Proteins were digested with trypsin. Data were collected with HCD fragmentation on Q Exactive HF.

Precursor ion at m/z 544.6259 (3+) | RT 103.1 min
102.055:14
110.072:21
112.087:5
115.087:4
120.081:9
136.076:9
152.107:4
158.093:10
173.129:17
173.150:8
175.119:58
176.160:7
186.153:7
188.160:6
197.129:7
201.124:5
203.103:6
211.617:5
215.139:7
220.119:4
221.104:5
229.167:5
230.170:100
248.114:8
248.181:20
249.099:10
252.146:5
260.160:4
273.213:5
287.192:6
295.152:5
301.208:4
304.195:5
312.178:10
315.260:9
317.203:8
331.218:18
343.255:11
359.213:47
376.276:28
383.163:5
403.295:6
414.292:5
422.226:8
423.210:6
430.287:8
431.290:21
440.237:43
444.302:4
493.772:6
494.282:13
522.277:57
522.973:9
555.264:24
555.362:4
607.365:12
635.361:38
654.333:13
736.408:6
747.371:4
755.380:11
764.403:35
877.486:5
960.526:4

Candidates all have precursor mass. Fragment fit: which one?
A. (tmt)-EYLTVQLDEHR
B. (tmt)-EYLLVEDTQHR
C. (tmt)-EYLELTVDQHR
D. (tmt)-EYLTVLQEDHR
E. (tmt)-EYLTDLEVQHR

The answer is (tmt)-EYLELTVDQHR, option C. Tally of matched b and y ions: 6 for A, 6 for B, 11 for C, 6 for D and 7 for E.

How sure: almost certain, 99%
Explained peaks: {"imm(E)": 102.06, "imm(H)": 110.07, "imm(R-17)": 112.09, "imm(Y)": 136.08, "y1-17": 158.09, "int. TV-28": 173.13, "y1": 175.12, "int. LT-18": 197.13, "int. TV": 201.12, "int. LT": 215.14, "cleaved tag": 230.17, "y2-17": 295.15, "y2": 312.18, "a1": 331.22, "b1": 359.21, "y3-18": 422.23, "y3-17": 423.21, "y3": 440.24, "a2": 494.28, "b2": 522.28, "y4": 555.26, "a3": 607.37, "b3": 635.36, "y5": 654.33, "a4": 736.41, "y6": 755.38, "b4": 764.40, "b5": 877.49, "b6-18": 960.53}